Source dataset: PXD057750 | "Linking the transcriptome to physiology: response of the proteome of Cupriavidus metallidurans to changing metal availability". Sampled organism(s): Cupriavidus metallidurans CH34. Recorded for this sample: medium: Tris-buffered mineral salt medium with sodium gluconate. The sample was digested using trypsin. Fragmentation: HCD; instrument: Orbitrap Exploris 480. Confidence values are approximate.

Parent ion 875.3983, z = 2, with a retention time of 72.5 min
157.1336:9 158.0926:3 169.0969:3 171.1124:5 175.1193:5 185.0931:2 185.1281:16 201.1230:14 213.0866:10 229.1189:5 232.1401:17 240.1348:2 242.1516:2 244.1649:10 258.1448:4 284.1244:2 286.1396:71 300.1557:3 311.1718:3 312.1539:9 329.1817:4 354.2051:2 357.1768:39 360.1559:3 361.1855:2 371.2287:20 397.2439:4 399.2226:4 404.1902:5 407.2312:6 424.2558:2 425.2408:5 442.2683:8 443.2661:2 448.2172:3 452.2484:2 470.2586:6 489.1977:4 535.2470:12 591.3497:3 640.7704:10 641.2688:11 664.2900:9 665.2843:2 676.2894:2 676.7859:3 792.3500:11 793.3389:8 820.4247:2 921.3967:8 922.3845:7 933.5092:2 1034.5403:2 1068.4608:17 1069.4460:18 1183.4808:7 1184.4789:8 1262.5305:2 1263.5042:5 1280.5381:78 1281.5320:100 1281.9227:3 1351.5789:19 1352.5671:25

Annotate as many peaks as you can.
175.1193 is y1 +R, 232.1401 is y2 +G, 361.1855 is y3 +E, 448.2172 is y4 +S, 535.2470 is y5 +S, 664.2900 is y6 +E, 792.3500 is y7 +Q, 921.3967 is y8 +E, 1068.4608 is y9 +F, 1183.4808 is y10 +D, 1280.5381 is y11 +P, 640.7704 is y11^2+, 1351.5789 is y12 +A, 676.2894 is y12^2+, 171.1124 is b2 +LG, 286.1396 is b3 +D, 399.2226 is b4 +I, 470.2586 is b5 +A, 158.0926 is y1-NH3, 1262.5305 is y11-H2O, 1263.5042 is y11-NH3, 452.2484 is b5-H2O, 258.1448 is a3, 371.2287 is a4, 442.2683 is a5, 157.1336 is IA-CO internal, 169.0969 is AP internal, 185.0931 is PD-CO internal, 185.1281 is IA internal, 201.1230 is DI-CO internal, 213.0866 is PD internal, 229.1189 is DI internal, 284.1244 is APD internal, 300.1557 is DIA internal, 357.1768 is GDIA internal, 360.1559 is PDF internal, 489.1977 is PDFE internal, 641.2688 is y11^2+ M+1, 676.7859 is y12^2+ M+1, 1184.4789 is y10 M+1, 1281.5320 is y11 M+1

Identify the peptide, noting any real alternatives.
LGDIAPDFEQESSEGR [very high]

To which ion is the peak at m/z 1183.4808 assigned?
For m/z 1183.4808, the assignment is y10: the last 10 residues (DFEQESSEGR), charge 1+.